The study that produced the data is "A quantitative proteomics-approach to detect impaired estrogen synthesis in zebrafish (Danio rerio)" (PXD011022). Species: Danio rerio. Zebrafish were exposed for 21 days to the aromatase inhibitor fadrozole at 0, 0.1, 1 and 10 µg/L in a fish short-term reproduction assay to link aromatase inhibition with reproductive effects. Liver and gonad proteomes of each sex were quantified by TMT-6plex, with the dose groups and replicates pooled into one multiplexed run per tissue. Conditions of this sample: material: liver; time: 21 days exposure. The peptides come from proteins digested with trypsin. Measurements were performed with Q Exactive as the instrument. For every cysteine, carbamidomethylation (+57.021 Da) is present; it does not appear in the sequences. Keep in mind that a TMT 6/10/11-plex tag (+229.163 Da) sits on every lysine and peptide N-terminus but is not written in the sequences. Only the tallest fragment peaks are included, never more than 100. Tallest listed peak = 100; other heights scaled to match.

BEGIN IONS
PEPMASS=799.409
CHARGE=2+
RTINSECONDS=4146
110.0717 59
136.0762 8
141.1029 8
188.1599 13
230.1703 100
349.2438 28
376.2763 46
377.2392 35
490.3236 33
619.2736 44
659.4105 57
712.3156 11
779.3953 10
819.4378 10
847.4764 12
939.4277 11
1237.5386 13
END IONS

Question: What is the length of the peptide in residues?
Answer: 8 residues in total.

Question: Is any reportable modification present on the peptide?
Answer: Negative.

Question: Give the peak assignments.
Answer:
y(1) +K: 376.2763
y(3) +PW: 659.4105
y(4) +C: 819.4378
b(1) +F: 377.2392
b(2) +L: 490.3236
b(4) +CE: 779.3953
b(5) +C: 939.4277
a(1): 349.2438
whole tag: 230.1703

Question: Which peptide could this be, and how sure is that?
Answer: FLCECPWK
Estimated confidence: 0.90

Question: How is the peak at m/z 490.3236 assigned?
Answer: m/z 490.3236 is labelled b(2), which refers to the first 2 residues (FL), charge 1+.

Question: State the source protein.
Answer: Pyruvate carboxylase (pcxa, A0A0R4IFJ4), residues 620 to 627.

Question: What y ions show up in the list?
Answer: y1, y3 and y4.